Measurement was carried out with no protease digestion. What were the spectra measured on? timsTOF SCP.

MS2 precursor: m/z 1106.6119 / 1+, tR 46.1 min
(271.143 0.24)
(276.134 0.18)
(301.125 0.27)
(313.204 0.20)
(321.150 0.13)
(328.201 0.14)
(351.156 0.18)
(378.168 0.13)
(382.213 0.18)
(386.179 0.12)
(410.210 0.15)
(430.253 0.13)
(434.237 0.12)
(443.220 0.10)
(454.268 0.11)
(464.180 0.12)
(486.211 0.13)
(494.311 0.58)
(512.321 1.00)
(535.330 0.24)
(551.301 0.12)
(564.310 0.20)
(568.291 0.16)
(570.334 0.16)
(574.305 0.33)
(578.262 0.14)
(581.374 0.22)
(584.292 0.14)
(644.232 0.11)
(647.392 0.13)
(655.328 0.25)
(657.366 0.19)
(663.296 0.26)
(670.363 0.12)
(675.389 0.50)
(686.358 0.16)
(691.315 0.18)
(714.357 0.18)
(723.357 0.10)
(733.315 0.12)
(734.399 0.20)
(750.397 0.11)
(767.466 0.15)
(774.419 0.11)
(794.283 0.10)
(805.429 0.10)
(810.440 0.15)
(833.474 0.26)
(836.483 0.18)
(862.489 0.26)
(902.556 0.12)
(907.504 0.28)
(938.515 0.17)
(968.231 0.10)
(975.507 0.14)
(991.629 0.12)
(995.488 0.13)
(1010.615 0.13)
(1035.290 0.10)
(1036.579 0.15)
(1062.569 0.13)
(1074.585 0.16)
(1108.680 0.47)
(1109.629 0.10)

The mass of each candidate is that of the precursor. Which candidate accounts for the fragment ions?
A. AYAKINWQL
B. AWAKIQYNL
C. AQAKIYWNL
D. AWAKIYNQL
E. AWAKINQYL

Candidate C: AQAKIYWNL. Matches among the b and y ions: 2 for A, 2 for B, 6 for C, 2 for D and 2 for E.

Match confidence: high
Explained peaks:
271.143 b3+
328.201 QAK internal
382.213 b4-NH3+
494.311 b5-H2O+
512.321 b5+
578.262 y4-NH3+
647.392 a6+
657.366 b6-H2O+
675.389 b6+
836.483 y6+
907.504 y7+
975.507 b8+